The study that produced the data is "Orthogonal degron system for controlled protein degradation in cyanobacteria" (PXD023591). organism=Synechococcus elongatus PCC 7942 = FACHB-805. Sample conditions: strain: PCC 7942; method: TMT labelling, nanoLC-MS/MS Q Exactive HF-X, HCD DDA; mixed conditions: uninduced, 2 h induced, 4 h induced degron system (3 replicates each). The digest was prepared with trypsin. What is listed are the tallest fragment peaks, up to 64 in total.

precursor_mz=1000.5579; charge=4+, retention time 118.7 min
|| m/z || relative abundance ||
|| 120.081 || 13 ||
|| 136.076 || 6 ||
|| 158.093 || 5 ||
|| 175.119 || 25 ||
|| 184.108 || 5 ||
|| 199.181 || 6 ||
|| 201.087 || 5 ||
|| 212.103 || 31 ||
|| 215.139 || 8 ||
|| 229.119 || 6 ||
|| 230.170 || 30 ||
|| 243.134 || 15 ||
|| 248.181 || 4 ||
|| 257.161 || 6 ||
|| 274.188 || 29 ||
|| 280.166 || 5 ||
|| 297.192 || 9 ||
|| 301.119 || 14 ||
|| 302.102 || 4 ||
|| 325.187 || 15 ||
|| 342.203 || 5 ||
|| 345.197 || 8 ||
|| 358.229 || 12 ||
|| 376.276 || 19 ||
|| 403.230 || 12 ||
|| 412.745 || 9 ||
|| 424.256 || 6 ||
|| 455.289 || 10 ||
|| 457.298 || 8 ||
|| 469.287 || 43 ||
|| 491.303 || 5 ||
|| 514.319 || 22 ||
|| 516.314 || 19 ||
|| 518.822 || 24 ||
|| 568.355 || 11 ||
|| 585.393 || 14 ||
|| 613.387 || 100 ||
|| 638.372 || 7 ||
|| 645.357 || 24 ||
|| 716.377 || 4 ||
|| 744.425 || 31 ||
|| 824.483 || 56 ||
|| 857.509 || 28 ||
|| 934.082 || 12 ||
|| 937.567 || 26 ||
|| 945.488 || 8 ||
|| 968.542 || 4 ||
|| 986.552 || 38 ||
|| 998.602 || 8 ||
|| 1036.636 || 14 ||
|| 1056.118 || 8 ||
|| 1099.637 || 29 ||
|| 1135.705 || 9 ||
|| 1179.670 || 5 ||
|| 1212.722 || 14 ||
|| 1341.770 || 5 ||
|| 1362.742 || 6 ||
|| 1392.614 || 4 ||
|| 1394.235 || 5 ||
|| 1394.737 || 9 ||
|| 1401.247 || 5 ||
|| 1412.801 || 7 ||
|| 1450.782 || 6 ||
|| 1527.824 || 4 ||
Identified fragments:
120.08: immonium F
158.09: y1-NH3
175.12: y1
184.11: int(PN-CO)
201.09: int(AE)
212.10: int(PN)
215.14: int(EL-CO)
229.12: int(VE)
230.17: whole tag
243.13: int(EL)
257.16: y2-NH3
274.19: y2
325.19: int(PNI)
342.20: int(ELV)
358.23: b1
403.23: y3
424.26: int(VPNI)
455.29: int(LELV)
457.30: b2
514.32: b3
516.31: y4
585.39: a4
613.39: b4
645.36: y5
716.38: int(NK[TMT6plex]ED)
744.43: y6
824.48: b6
857.51: y7
934.08: b13++
937.57: b7
968.54: y8-H2O
986.55: y8
998.60: b14++
1036.64: b8
1056.12: b15++
1099.64: y9
1135.71: b9
1212.72: y10
1341.77: y11
1394.24: b21++
1394.74: b21++ isotope
1412.80: y12
1450.78: b22++
1527.82: y13
Match: [TMT6plex]-QVGVPNIVVFLNK[TMT6plex]EDM[Oxidation]VDDAELLELVELEVR (very high, 99%)
Mods: a TMT 6/10/11-plex tag on the N-terminus, a TMT 6/10/11-plex tag on K13 and oxidation on M16
Chemical formula: C173[13C]8H298N40[15N]2O56S
Precursor mass error: +8.3 ppm
Backbone bonds with an ion: 24 of 30
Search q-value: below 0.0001
Source protein: Elongation factor Tu (tuf, P33171)